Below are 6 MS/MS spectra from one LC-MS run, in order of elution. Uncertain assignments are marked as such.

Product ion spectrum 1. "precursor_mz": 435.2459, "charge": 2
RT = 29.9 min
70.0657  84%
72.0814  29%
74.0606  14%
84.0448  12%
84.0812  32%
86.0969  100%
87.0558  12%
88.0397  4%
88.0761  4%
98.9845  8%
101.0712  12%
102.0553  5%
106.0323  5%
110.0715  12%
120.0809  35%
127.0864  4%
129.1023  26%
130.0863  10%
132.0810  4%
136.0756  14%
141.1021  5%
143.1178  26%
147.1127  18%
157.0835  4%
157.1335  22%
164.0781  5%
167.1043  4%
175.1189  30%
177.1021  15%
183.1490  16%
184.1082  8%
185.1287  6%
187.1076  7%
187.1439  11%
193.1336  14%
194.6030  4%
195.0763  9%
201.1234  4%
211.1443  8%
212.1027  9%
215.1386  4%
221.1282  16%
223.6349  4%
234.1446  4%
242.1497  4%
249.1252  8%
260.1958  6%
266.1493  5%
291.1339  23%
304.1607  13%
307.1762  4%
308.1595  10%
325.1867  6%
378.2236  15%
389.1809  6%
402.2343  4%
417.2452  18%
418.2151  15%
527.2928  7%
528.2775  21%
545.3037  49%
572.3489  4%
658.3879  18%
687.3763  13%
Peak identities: {"175.1189": "y1 +R", "304.1607": "y2 +E", "417.2452": "y3 +I", "545.3037": "y4 +Q", "658.3879": "y5 +L", "378.2236": "y6^2+ +P", "212.1027": "b2 +NP", "325.1867": "b3 +L", "527.2928": "y4-H2O", "528.2775": "y4-NH3", "195.0763": "b2-NH3", "307.1762": "b3-H2O", "308.1595": "b3-NH3", "87.0558": "a1", "184.1082": "a2", "183.1490": "int(PL-CO)", "211.1443": "int(PL)", "242.1497": "int(LQ)", "70.0657": "immonium P", "84.0448": "immonium E-H2O", "86.0969": "immonium L/I", "101.0712": "immonium Q", "102.0553": "immonium E"}
Likeliest peptide: NPLQIER, probability 99%
Elemental formula: C37H64N12O12; Share of listed intensity explained: 51%; Stretches of unproven order: none

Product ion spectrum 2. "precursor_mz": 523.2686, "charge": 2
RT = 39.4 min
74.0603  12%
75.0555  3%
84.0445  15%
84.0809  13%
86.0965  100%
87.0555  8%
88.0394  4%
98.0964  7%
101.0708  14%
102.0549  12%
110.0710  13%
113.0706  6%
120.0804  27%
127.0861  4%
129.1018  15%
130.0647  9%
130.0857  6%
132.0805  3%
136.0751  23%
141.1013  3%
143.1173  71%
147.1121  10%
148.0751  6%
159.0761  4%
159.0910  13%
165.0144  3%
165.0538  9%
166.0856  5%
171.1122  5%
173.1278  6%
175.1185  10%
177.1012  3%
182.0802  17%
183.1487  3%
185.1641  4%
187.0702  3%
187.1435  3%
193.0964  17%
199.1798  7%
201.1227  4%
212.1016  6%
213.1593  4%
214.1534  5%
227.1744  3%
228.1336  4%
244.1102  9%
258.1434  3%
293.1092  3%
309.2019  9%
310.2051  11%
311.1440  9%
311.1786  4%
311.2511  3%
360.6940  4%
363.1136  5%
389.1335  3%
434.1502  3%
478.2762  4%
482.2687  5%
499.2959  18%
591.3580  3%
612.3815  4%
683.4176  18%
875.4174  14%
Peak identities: {"182.0802": "y1 +Y", "875.4174": "y8", "171.1122": "b2 +LG", "478.2762": "b5 +HGL", "591.3580": "b6 +L", "293.1092": "y2-H2O", "143.1173": "a2", "258.1434": "int(LSG)", "84.0445": "immonium E-H2O", "86.0965": "immonium L/I", "102.0549": "immonium E", "110.0710": "immonium H", "136.0751": "immonium Y"}
Likeliest peptide: LGHGLLSGEY, probability 45%

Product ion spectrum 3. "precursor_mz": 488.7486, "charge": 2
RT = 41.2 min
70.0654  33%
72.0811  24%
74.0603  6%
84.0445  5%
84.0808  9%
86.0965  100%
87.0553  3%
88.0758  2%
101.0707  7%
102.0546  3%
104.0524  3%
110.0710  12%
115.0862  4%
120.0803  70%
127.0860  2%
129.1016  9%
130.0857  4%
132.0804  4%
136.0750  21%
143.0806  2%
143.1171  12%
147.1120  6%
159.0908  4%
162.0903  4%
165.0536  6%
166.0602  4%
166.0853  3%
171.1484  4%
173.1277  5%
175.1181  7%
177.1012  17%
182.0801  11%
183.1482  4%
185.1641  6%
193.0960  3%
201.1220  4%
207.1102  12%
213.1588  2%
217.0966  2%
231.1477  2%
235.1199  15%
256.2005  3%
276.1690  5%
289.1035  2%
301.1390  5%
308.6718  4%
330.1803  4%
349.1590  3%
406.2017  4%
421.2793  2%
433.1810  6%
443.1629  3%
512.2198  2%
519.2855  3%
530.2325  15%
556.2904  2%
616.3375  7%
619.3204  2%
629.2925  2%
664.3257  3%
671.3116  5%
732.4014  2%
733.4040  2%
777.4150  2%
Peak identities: {"182.0801": "y1 +Y", "433.1810": "y3 +HN", "530.2325": "y4 +P", "629.2925": "y5 +V", "406.2017": "y7-H2O^2+", "217.0966": "b2-H2O", "330.1803": "b3-H2O", "777.4150": "b7-H2O", "207.1102": "a2", "173.1277": "int(SL-CO)", "185.1641": "int(LV-CO)", "201.1220": "int(SL)", "213.1588": "int(LV)", "235.1199": "int(PH)", "349.1590": "int(PHN)", "70.0654": "immonium P", "72.0811": "immonium V", "86.0965": "immonium L/I", "87.0553": "immonium N", "110.0710": "immonium H", "120.0803": "immonium F", "136.0750": "immonium Y"}
Likeliest peptide: FSLVPHNY, probability 50%

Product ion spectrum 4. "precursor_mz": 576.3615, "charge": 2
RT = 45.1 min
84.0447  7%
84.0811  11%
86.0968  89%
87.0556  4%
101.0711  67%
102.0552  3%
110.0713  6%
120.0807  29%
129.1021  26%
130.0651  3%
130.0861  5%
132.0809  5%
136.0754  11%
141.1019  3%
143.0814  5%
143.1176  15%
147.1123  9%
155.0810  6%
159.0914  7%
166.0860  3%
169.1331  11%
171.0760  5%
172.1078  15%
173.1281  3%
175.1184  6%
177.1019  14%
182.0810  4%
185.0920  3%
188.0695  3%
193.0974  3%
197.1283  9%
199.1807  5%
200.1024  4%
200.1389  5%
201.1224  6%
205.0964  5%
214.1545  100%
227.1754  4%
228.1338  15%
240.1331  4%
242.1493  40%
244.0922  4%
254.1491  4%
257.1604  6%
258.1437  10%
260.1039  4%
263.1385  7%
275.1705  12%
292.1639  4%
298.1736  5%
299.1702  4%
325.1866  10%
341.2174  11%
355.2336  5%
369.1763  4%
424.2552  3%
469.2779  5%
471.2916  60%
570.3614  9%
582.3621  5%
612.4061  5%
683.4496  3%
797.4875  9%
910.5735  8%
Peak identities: {"147.1123": "y1 +K", "275.1705": "y2 +Q", "471.2916": "y4 +PV", "570.3614": "y5 +V", "683.4496": "y6 +L", "797.4875": "y7 +N", "910.5735": "y8 +L", "242.1493": "b2 +(+57.02)-AL", "355.2336": "b3 +L", "469.2779": "b4 +N", "582.3621": "b5 +L", "129.1021": "y1-H2O", "130.0861": "y1-NH3", "257.1604": "y2-H2O", "258.1437": "y2-NH3", "101.0711": "a1", "214.1545": "a2", "169.1331": "int(VP-CO)", "197.1283": "int(VP)", "199.1807": "int(LL-CO)", "200.1389": "int(LN-CO)", "227.1754": "int(LL)", "228.1338": "int(LN)", "325.1866": "int(PVQ)", "341.2174": "int(LLN)", "424.2552": "int(NLVP)", "84.0447": "immonium Q-NH3", "84.0811": "immonium K-NH3", "86.0968": "immonium L/I", "87.0556": "immonium N"}
Likeliest peptide: (+57.02)-ALLNLVPVQK, probability 70%

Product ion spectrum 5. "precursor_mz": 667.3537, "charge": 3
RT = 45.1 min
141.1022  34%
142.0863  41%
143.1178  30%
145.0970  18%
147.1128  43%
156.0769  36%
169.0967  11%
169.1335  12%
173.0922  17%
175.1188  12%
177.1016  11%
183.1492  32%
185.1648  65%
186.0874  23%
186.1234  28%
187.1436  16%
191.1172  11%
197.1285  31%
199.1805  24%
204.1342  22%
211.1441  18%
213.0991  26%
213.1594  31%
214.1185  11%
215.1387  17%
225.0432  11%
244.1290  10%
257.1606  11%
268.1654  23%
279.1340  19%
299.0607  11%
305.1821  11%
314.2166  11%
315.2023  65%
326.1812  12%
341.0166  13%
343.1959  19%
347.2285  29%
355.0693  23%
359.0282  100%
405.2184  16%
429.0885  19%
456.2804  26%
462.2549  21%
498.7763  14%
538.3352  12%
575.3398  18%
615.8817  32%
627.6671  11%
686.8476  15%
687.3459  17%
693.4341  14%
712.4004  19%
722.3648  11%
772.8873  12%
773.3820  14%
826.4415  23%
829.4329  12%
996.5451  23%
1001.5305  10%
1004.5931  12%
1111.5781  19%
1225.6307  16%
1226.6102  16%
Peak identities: no ion series assigned
Likeliest peptide: unidentified

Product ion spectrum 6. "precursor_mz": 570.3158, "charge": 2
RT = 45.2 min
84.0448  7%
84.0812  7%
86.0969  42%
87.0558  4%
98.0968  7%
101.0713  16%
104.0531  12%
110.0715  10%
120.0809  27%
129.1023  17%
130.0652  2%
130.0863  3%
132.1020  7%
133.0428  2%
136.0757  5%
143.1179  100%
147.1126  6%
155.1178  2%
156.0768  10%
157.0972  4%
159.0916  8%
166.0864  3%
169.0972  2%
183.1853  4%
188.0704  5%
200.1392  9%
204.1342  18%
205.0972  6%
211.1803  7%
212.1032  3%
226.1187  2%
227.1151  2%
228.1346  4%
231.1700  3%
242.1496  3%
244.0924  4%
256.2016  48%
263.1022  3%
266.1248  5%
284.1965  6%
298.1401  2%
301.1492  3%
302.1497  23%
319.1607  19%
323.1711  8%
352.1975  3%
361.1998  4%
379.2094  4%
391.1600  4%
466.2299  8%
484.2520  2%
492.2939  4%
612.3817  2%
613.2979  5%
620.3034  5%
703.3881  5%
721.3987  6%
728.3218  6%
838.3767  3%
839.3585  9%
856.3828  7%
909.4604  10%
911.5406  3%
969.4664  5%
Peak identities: {"132.1020": "y1 +L", "231.1700": "y2 +V", "266.1248": "b2 +HQ", "379.2094": "b3 +I", "492.2939": "b4 +L", "721.3987": "b6 +QT", "361.1998": "b6^2+", "909.4604": "b8 +MG", "703.3881": "b6-H2O", "352.1975": "b6-H2O^2+", "84.0448": "immonium Q-NH3", "86.0969": "immonium L/I", "101.0713": "immonium Q", "104.0531": "immonium M", "110.0715": "immonium H"}
Likeliest peptide: HQILQTMGVL, probability 75%

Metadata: Experimental condition: genotype: wild type; material: lung. Digestion was done with trypsin. Tandem mass spectra were obtained by HCD.